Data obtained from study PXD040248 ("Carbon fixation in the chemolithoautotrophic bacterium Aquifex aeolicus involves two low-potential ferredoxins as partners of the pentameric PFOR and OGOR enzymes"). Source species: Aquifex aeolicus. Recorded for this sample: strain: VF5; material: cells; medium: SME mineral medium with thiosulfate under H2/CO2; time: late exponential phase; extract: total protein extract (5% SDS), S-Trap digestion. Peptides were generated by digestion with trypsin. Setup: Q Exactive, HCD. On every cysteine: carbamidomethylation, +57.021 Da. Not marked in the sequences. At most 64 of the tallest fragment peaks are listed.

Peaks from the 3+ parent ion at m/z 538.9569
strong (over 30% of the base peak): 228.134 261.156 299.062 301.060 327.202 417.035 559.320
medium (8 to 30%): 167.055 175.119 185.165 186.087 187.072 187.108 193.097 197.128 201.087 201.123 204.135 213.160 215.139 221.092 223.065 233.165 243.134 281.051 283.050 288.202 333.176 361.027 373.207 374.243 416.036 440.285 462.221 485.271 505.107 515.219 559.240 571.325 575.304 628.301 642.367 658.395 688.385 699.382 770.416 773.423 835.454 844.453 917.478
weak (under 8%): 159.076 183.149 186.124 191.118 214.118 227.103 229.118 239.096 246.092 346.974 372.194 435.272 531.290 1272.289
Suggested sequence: LNVIMAEADVGQIGGK
Confidence: 99%
Competing matches: none found
Elemental formula: C69H119N19O23S | Monoisotopic mass: 1613.8447 Da | Bond coverage: 12 of 15 | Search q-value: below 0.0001 | From protein: Proline--tRNA ligase (proS, O66690) | Protein's organism: Aquifex aeolicus | Observed mass: 1613.849 Da | Stretches of unproven order: L1-N2, G11-Q12, G15-K16
Assignments: y2-H2O (186.124) | y2-NH3 (187.108) | y2 (204.135) | b2 (228.134) | y3 (261.156) | b3 (327.202) | y4 (374.243) | b4 (440.285) | y5-NH3 (485.271) | y6 (559.320) | b5 (571.325) | b6 (642.367) | y7 (658.395) | y8 (773.423) | y9 (844.453)